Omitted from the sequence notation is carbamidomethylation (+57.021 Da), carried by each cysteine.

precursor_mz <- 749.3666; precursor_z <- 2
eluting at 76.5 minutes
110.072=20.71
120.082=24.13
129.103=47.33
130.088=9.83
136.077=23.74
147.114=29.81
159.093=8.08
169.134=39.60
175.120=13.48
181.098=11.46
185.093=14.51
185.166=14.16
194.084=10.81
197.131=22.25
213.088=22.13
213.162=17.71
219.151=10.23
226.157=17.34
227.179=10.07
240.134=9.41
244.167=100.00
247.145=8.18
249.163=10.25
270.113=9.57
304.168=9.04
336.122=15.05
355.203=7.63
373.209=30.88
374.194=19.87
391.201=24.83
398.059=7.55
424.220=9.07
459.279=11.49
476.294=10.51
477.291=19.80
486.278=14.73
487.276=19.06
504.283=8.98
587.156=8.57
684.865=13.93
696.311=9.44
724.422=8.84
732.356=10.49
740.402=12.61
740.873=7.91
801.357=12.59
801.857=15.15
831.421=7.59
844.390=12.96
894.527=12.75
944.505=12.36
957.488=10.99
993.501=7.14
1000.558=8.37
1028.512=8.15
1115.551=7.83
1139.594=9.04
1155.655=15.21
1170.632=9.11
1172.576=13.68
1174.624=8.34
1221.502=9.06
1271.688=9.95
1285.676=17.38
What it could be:
#1 PDLGSALYQENYK (0.95)
Mods: none
Molecular formula: C67H100N16O23
Calculated mass: 1496.7147 Da
Explained intensity: 23%
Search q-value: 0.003
Source protein: Methylcrotonoyl-CoA carboxylase beta chain, mitochondrial (MCCC2, Q9HCC0)
Position in protein: 35-47
Taxon: Homo sapiens
Order not shown by the fragments: P1-D2, Y8-E10, N11-Y12
Peak labels: y1-H2O (129.10), y1-NH3 (130.09), imm. Y (136.08), y1 (147.11), a2 (185.09), b2 (213.09), y3 (424.22), y6 (844.39), y7 (957.49), y8 (1028.51), y9 (1115.55), y10 (1172.58), y11 (1285.68)

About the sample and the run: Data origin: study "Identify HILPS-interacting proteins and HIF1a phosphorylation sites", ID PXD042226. The sample originates from Homo sapiens. Recorded for this sample: material: RNA pull-down eluate; treatment: bait: biotinylated sense HILPS RNA. The proteins underwent trypsin digestion. Precursors were fragmented using HCD; instrument: Q Exactive.